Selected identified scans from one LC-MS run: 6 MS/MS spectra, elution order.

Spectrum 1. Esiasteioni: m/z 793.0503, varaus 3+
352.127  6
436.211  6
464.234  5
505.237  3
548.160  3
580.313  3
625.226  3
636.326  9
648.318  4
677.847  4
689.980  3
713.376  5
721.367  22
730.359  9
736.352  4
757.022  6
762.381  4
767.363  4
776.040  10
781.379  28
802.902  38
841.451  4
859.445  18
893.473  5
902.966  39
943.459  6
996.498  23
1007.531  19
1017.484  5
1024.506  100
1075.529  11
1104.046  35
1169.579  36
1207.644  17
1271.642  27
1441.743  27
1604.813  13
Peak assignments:
m/z 893.473: y7
m/z 1169.579: y9 +FE
m/z 1441.743: y12 +GSK
m/z 721.367: y12²⁺
m/z 1604.813: y13 +Y
m/z 802.902: y13²⁺
m/z 859.445: y14²⁺ +I
m/z 902.966: y15²⁺ +S
m/z 1024.506: y18²⁺ +GGE
Top hit: GNGTGGESIYGSKFEDENFKLK (90%)
Monoisotopic mass: 2376.1234 Da
Cleavages seen: 7 of 21
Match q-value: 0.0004
Taxon: Arabidopsis thaliana
Neutral mass: 2376.129 Da

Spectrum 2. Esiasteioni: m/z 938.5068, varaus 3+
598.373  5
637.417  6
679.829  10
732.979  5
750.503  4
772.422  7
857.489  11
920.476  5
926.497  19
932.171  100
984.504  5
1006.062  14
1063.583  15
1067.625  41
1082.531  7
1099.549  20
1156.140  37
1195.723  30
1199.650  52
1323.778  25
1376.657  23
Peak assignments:
m/z 637.417: y5
m/z 750.503: y6 +L
m/z 1067.625: y9 +EST
m/z 1195.723: y10 +K
m/z 1323.778: y11 +Q
m/z 857.489: y14²⁺ +YNI
m/z 984.504: b9
m/z 1099.549: b10 +D
m/z 1376.657: b12 +YN
m/z 679.829: b12-H2O²⁺
m/z 932.171: precursor-H2O³⁺
Top hit: QLEDGRTLADYNIQKESTLHLVLR as its M+1 isotope (90%)
Monoisotopic mass: 2811.4879 Da
Cleavages seen: 8 of 23
Neutral mass: 2812.499 Da (M+1 peak)

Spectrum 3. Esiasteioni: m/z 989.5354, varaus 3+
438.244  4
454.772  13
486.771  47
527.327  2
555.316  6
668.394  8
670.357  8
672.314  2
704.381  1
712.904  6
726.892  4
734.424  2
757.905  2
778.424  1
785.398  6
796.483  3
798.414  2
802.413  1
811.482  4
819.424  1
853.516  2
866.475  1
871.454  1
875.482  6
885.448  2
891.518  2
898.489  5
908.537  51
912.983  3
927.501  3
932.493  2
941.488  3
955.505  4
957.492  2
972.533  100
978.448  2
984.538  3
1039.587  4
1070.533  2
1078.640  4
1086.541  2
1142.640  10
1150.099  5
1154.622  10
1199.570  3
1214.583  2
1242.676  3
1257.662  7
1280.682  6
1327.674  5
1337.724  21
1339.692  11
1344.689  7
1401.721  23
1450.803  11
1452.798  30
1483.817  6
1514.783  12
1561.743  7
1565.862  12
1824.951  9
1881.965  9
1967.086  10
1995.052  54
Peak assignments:
m/z 778.424: y7
m/z 875.482: y8 +P
m/z 438.244: y8²⁺
m/z 972.533: y9 +P
m/z 486.771: y9²⁺
m/z 1142.640: y11 +GI
m/z 1257.662: y12 +D
m/z 1344.689: y13 +S
m/z 1401.721: y14 +G
m/z 1514.783: y15 +L
m/z 757.905: y15²⁺
m/z 1150.099: y22²⁺
m/z 555.316: b6
m/z 668.394: b7 +I
m/z 796.483: b8 +K
m/z 853.516: b9 +G
m/z 1039.587: b10 +W
m/z 1154.622: b11 +D
m/z 1339.692: b13 +QG
m/z 670.357: b13²⁺
m/z 1452.798: b14 +I
m/z 726.892: b14²⁺
m/z 1565.862: b15 +L
m/z 1824.951: b18 +GSD
m/z 912.983: b18²⁺
m/z 1881.965: b19 +G
m/z 941.488: b19²⁺
m/z 1995.052: b20 +I
m/z 811.482: y8-CH4SO
m/z 908.537: y9-CH4SO
m/z 955.505: y9-NH3
m/z 454.772: y9-CH4SO²⁺
m/z 1078.640: y11-CH4SO
m/z 1327.674: y13-NH3
m/z 1337.724: y14-CH4SO
m/z 1450.803: y15-CH4SO
m/z 898.489: y18-NH3²⁺
m/z 932.493: b19-H2O²⁺
Top hit: IGVGEVIKGWDQGILGSDGIPPM[+15.9949]LTGGKR (99%)
Monoisotopic mass: 2965.5695 Da
Cleavages seen: 16 of 28
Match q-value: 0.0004
Neutral mass: 2965.584 Da

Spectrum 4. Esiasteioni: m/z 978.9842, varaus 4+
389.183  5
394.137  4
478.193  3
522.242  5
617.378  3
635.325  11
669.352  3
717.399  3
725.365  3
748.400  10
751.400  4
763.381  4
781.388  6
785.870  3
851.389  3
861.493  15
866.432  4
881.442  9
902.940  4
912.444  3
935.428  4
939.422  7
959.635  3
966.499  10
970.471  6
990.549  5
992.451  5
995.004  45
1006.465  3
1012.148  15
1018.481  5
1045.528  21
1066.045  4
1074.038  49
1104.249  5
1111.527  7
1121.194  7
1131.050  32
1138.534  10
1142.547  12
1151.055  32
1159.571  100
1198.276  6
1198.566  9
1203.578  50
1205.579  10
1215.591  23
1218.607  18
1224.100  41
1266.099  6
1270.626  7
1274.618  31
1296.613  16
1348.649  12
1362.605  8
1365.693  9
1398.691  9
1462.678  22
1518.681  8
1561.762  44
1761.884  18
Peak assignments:
m/z 751.400: y6
m/z 866.432: y7 +D
m/z 1142.547: y9 +FE
m/z 1270.626: y10 +K
m/z 1398.691: y12 +GA
m/z 1561.762: y13 +Y
m/z 781.388: y13²⁺
m/z 1761.884: y15 +SI
m/z 881.442: y15²⁺
m/z 966.499: y17²⁺ +GI
m/z 995.004: y18²⁺ +G
m/z 1045.528: y19²⁺ +T
m/z 1074.038: y20²⁺ +G
m/z 1131.050: y21²⁺ +N
m/z 1159.571: y22²⁺ +G
m/z 1224.100: y23²⁺ +E
m/z 1274.618: y24²⁺ +T
m/z 1462.678: y28²⁺
m/z 617.378: b5
m/z 748.400: b6 +M
m/z 861.493: b7 +I
m/z 1218.607: b11
m/z 1365.693: b12 +F
m/z 912.444: b17²⁺
m/z 1151.055: y22-NH3²⁺
m/z 1215.591: y23-NH3²⁺
m/z 1266.099: y24-NH3²⁺
m/z 1348.649: b12-NH3
m/z 725.365: b13-NH3²⁺
m/z 1111.527: b22-NH3²⁺
m/z 522.242: internal KDFM
Top hit: IIKDFMIQGGDFTEGNGTGGISIYGAKFEDENFTLK (99%)
Monoisotopic mass: 3911.8928 Da
Cleavages seen: 20 of 35
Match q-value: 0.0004
Neutral mass: 3911.908 Da

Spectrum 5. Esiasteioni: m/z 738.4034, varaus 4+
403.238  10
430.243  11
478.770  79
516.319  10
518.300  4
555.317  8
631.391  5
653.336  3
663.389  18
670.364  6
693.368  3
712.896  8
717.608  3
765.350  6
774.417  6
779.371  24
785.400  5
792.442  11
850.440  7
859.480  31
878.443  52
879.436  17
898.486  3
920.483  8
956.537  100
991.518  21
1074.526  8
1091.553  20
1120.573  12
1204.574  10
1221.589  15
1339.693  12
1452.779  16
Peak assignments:
m/z 518.300: y5
m/z 631.391: y6 +L
m/z 859.480: y8 +PM
m/z 430.243: y8²⁺
m/z 956.537: y9 +P
m/z 478.770: y9²⁺
m/z 693.368: y14²⁺
m/z 555.317: b6
m/z 1339.693: b13
m/z 670.364: b13²⁺
m/z 1452.779: b14 +I
Top hit: IGVGEVIKGWDQGILGSDGIPPMLTGGKR (90%)
Monoisotopic mass: 2949.5746 Da
Cleavages seen: 8 of 28
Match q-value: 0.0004
Neutral mass: 2949.584 Da
Further peaks fit a co-eluting peptide: LGEHNIDVLEGNEQFINAAK (3+, m/z 737.71): b7 779.371, y8 920.483, b9 991.518, y10 1091.553

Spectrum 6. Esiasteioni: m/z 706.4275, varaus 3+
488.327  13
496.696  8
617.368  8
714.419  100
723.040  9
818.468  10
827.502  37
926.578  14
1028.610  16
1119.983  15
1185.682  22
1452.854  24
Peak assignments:
m/z 488.327: y4
m/z 617.368: y5 +E
m/z 714.419: y6 +P
m/z 827.502: y7 +L
m/z 926.578: y8 +V
m/z 1185.682: y11 +SAT
m/z 1452.854: y14 +PGI
Top hit: ELLPVLPGISATVLPEILSR (90%)
Monoisotopic mass: 2116.2507 Da
Cleavages seen: 7 of 19
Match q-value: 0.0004
Neutral mass: 2116.261 Da

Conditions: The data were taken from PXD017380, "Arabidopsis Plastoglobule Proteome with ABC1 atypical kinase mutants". The specimen is from Arabidopsis thaliana. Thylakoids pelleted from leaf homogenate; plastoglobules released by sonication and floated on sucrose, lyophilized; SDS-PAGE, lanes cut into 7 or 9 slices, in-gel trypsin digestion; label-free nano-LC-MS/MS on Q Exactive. Experimental condition: strain: Col-0; time: 2.5 weeks growth; medium: soil, 16 hour photoperiod. The digestion used trypsin. Mass spectrometer used: Q Exactive.